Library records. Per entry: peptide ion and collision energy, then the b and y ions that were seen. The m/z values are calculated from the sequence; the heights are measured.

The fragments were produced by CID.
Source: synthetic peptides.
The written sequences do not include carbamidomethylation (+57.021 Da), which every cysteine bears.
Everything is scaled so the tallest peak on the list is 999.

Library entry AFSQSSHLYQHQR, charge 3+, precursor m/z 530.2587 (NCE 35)
152.092, Intensität 1 y2++
175.119, Intensität 11 y1
219.113, Intensität 88 b2
220.622, Intensität 13 y3++
303.178, Intensität 23 y2
306.145, Intensität 21 b3
366.183, Intensität 20 y5++
373.167, Intensität 6 b7++
422.725, Intensität 47 y6++
429.709, Intensität 49 b8++
434.203, Intensität 18 b4
440.236, Intensität 60 y3
491.254, Intensität 30 y7++
511.241, Intensität 12 b9++
521.235, Intensität 202 b5
534.770, Intensität 18 y8++
568.295, Intensität 34 y4
575.270, Intensität 20 b10++
578.286, Intensität 233 y9++
608.267, Intensität 6 b6
642.316, Intensität 257 y10++
685.832, Intensität 999 y11++
707.829, Intensität 8 b12++
731.358, Intensität 36 y5
745.326, Intensität 10 b7
759.366, Intensität 60 y12++
844.442, Intensität 16 y6
858.410, Intensität 22 b8
981.501, Intensität 4 y7
1021.474, Intensität 2 b9
1068.533, Intensität 3 y8
1149.532, Intensität 2 b10
1155.565, Intensität 1 y9

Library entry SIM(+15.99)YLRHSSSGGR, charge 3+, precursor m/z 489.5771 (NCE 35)
145.085, Intensität 1 y3++
175.119, Intensität 7 y1
201.123, Intensität 65 b2
232.117, Intensität 1 y5++
232.140, Intensität 1 y2
275.633, Intensität 2 y6++
289.162, Intensität 17 y3
344.162, Intensität 23 y7++
348.159, Intensität 32 b3
376.194, Intensität 47 y4
390.707, Intensität 18 b6++
422.213, Intensität 56 y8++
459.237, Intensität 95 b7++
463.226, Intensität 127 y5
478.755, Intensität 87 y9++
502.753, Intensität 46 b8++
511.222, Intensität 9 b4
546.269, Intensität 25 b9++
550.258, Intensität 86 y6
560.286, Intensität 385 y10++
589.785, Intensität 6 b10++
618.296, Intensität 4 b11++
633.804, Intensität 999 y11++
646.806, Intensität 10 b12++
687.317, Intensität 29 y7
690.346, Intensität 7 y12++
780.407, Intensität 30 b6
917.466, Intensität 7 b7

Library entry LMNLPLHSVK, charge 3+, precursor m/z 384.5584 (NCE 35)
147.113, Intensität 30 y1
167.110, Intensität 1 y3++
235.640, Intensität 10 y4++
245.132, Intensität 117 b2
246.181, Intensität 32 y2
292.182, Intensität 4 y5++
333.213, Intensität 15 y3
340.708, Intensität 60 y6++
359.175, Intensität 25 b3
397.250, Intensität 67 y7++
410.231, Intensität 2 b7++
454.272, Intensität 999 y8++
470.272, Intensität 19 y4
472.259, Intensität 12 b4
519.792, Intensität 270 y9++
569.312, Intensität 7 b5
583.356, Intensität 9 y5
680.409, Intensität 190 y6
682.396, Intensität 18 b6
793.493, Intensität 4 y7
906.487, Intensität 1 b8
907.536, Intensität 1 y8

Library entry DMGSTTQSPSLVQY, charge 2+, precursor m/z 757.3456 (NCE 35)
247.075, Intensität 46 b2
304.096, Intensität 35 b3
310.140, Intensität 291 y2
391.128, Intensität 79 b4
409.208, Intensität 128 y3
492.176, Intensität 85 b5
522.292, Intensität 62 y4
593.224, Intensität 400 b6
609.324, Intensität 68 y5
706.377, Intensität 583 y6
721.282, Intensität 999 b7
793.409, Intensität 956 y7
808.314, Intensität 427 b8
905.367, Intensität 117 b9
921.468, Intensität 120 y8
992.399, Intensität 104 b10
1022.515, Intensität 192 y9
1105.483, Intensität 339 b11
1123.563, Intensität 64 y10
1204.551, Intensität 744 b12
1210.595, Intensität 23 y11
1267.616, Intensität 20 y12
1332.610, Intensität 102 b13
1398.657, Intensität 5 y13

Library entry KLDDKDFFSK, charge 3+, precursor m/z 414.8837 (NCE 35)
147.113, Intensität 31 y1
179.110, Intensität 1 b3++
191.110, Intensität 3 y3++
234.145, Intensität 45 y2
242.186, Intensität 16 b2
264.644, Intensität 11 y4++
322.158, Intensität 49 y5++
357.213, Intensität 370 b3
358.185, Intensität 161 b6++
381.213, Intensität 119 y3
386.205, Intensität 212 y6++
431.719, Intensität 19 b7++
443.719, Intensität 999 y7++
472.240, Intensität 55 b4
501.232, Intensität 162 y8++
505.253, Intensität 27 b8++
528.282, Intensität 168 y4
557.774, Intensität 407 y9++
600.335, Intensität 48 b5
643.309, Intensität 205 y5
715.362, Intensität 10 b6
771.404, Intensität 6 y6
862.430, Intensität 2 b7
886.430, Intensität 7 y7
1001.457, Intensität 3 y8
1009.499, Intensität 1 b8

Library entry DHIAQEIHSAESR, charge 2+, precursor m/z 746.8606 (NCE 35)
253.093, Intensität 360 b2
262.151, Intensität 186 y2
366.177, Intensität 395 b3
391.194, Intensität 48 y3
400.206, Intensität 3 y7++
404.203, Intensität 4 b7++
437.214, Intensität 137 b4
462.231, Intensität 90 y4
464.728, Intensität 4 y8++
472.733, Intensität 4 b8++
516.249, Intensität 5 b9++
528.757, Intensität 17 y9++
549.263, Intensität 405 y5
564.276, Intensität 57 y10++
565.273, Intensität 118 b5
616.289, Intensität 14 b11++
620.818, Intensität 207 y11++
659.805, Intensität 17 b12++
686.322, Intensität 579 y6
689.347, Intensität 884 y12++
694.315, Intensität 321 b6
799.406, Intensität 367 y7
807.400, Intensität 289 b7
928.448, Intensität 399 y8
944.458, Intensität 251 b8
1031.490, Intensität 82 b9
1056.507, Intensität 417 y9
1102.528, Intensität 43 b10
1127.544, Intensität 999 y10
1231.570, Intensität 236 b11
1240.628, Intensität 271 y11
1318.602, Intensität 19 b12

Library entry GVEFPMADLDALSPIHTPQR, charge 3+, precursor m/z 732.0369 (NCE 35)
251.143, Intensität 1 y4++
286.140, Intensität 56 b3
303.178, Intensität 1 y2
319.672, Intensität 2 y5++
376.214, Intensität 2 y6++
400.230, Intensität 7 y3
424.741, Intensität 17 y7++
433.208, Intensität 95 b4
468.257, Intensität 39 y8++
501.278, Intensität 8 y4
524.799, Intensität 6 y9++
530.261, Intensität 12 b5
560.317, Intensität 15 y10++
617.831, Intensität 13 y11++
661.301, Intensität 13 b6
674.373, Intensität 131 y12++
731.886, Intensität 1 y13++
732.339, Intensität 1 b7
751.421, Intensität 1 y6
767.405, Intensität 45 y14++
832.925, Intensität 72 y15++
847.365, Intensität 4 b8
847.416, Intensität 4 b16++
848.474, Intensität 15 y7
881.451, Intensität 999 y16++
897.940, Intensität 3 b17++
935.506, Intensität 10 y8
946.467, Intensität 6 b18++
954.985, Intensität 586 y17++
960.450, Intensität 3 b9
1010.496, Intensität 63 b19++
1019.507, Intensität 508 y18++
1048.590, Intensität 3 y9
1069.041, Intensität 1 y19++
1075.476, Intensität 2 b10
1119.627, Intensität 3 y10
1146.514, Intensität 1 b11
1234.654, Intensität 1 y11
1259.598, Intensität 3 b12
1346.630, Intensität 2 b13
1347.738, Intensität 3 y12
1462.765, Intensität 1 y13

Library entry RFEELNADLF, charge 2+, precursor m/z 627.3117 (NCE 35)
279.170, Intensität 62 y2
304.177, Intensität 5 b2
338.177, Intensität 2 b5++
394.197, Intensität 22 y3
395.198, Intensität 20 b6++
430.717, Intensität 38 b7++
433.219, Intensität 25 b3
465.234, Intensität 31 y4
488.230, Intensität 233 b8++
544.772, Intensität 999 b9++
562.262, Intensität 45 b4
579.277, Intensität 35 y5
675.346, Intensität 96 b5
692.361, Intensität 16 y6
789.389, Intensität 91 b6
821.404, Intensität 9 y7
860.426, Intensität 99 b7
950.447, Intensität 2 y8
975.453, Intensität 419 b8
1088.537, Intensität 207 b9
1097.515, Intensität 1 y9